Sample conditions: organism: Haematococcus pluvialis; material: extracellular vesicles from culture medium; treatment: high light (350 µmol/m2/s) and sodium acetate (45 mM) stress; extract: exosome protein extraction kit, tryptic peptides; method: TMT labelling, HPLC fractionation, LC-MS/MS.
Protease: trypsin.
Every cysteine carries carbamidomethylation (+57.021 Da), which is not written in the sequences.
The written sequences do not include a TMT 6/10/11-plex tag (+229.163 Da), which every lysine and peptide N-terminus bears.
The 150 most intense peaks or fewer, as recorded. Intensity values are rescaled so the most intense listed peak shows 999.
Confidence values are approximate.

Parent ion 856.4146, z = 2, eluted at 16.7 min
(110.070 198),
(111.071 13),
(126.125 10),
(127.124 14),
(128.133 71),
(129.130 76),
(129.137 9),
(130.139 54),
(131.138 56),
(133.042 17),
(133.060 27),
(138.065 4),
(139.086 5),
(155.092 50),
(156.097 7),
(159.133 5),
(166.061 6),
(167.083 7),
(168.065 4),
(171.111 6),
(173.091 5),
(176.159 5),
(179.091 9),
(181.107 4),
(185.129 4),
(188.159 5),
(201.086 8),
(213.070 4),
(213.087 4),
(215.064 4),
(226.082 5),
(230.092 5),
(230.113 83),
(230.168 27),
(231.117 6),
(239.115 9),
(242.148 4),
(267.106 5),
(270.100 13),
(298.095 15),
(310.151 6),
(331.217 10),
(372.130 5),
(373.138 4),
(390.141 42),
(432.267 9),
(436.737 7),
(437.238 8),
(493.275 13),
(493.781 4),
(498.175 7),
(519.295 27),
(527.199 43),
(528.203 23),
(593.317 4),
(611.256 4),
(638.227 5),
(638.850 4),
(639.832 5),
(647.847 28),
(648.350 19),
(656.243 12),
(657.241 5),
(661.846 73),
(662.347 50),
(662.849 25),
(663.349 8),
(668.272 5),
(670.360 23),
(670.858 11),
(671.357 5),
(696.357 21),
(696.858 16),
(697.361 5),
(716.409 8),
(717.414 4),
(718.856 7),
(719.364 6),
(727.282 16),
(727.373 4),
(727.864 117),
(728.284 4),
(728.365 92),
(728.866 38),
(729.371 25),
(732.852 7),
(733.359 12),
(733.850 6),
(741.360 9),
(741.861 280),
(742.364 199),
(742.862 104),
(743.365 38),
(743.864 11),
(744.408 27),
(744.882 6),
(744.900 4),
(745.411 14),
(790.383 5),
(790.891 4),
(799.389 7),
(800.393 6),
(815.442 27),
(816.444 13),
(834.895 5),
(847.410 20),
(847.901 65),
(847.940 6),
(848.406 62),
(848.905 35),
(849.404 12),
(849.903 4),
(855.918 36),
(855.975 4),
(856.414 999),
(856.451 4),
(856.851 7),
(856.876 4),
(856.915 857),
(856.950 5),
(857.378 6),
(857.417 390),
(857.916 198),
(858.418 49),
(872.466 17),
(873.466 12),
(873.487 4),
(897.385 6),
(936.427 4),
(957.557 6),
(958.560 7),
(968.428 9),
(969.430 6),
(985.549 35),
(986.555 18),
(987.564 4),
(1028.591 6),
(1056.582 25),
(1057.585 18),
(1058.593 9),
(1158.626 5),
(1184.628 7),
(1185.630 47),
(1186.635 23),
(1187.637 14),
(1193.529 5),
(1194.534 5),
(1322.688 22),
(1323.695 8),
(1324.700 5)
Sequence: TTSPQAGLAEHCPN, almost certain, 99%
Molecular formula: C68[13C]4H115N20[15N]O25S; Share of listed intensity explained: 60%; Cleavages seen: 12 of 13; Residues whose order the peaks leave open: P4-Q5
Fragment annotation:
- precursor++, 856.41
- b(12)++, 741.86
- b(12)++ 13C, 742.36
- imm. H, 110.07
- b(12)++ 13C2, 742.86
- y(2), 230.11
- reporter ion, 129.13
- b(11)++, 661.85
- reporter ion, 128.13
- precursor-NH3++, 847.90
- precursor-NH3++ 13C, 848.41
- reporter ion, 131.14
- reporter ion, 130.14
- b(11)++ 13C, 662.35
- b(10), 1185.63
- y(4), 527.20
- y(3), 390.14
- b(12)++ 13C3, 743.37
- b(8), 985.55
- precursor-NH3++ 13C2, 848.91
- b(6), 815.44
- b(3), 519.30
- cleaved tag, 230.17
- b(5), 744.41
- y(1), 133.06
- b(11)++ 13C2, 662.85
- b(9), 1056.58
- y(4) 13C, 528.20
- b(10) 13C, 1186.64
- b(11), 1322.69
- precursor-H2O++, 847.41
- b(8) 13C, 986.56
- b(9) 13C, 1057.59
- imm. C(cam), 133.04
- b(7), 872.47
- y(6), 727.28
- int HC, 298.10
- b(5) 13C, 745.41
- b(10) 13C2, 1187.64
- reporter ion, 127.12
- b(6) 13C, 816.44
- int HC-CO, 270.10
- b(12)-H2O++ 13C, 733.36
- b(7) 13C, 873.47
- y(5), 656.24
- precursor-NH3++ 13C3, 849.40
- b(1), 331.22
- reporter ion, 126.13
- y(9), 968.43
- b(9) 13C2, 1058.59
- int EH-CO, 239.12
- reporter ion, 129.14
- b(2), 432.27
- int AE, 201.09
- b(11) 13C, 1323.70
- b(11)++ 13C3, 663.35
- a(5), 716.41
- int AEHC, 498.18
- b(12)-H2O++, 732.85
- a(8) 13C, 958.56
- y(2) 13C, 231.12
- y(9) 13C, 969.43
- a(9), 1028.59
- a(8), 957.56
- int GL, 171.11
- y(8), 897.39
- y(5)-H2O, 638.23
- b(13)++, 790.38
- b(11) 13C2, 1324.70
- int AE-CO, 173.09
- y(3)-H2O, 372.13
- y(5) 13C, 657.24
- y(11), 1193.53
- y(11) 13C, 1194.53
- int EH, 267.11
- y(6) 13C, 728.28
- b(5)-NH3, 727.37
- int AGL, 242.15
- b(13)++ 13C, 790.89
- b(8) 13C2, 987.56
- int LA, 185.13
- a(5) 13C, 717.41
- y(2)-NH3, 213.09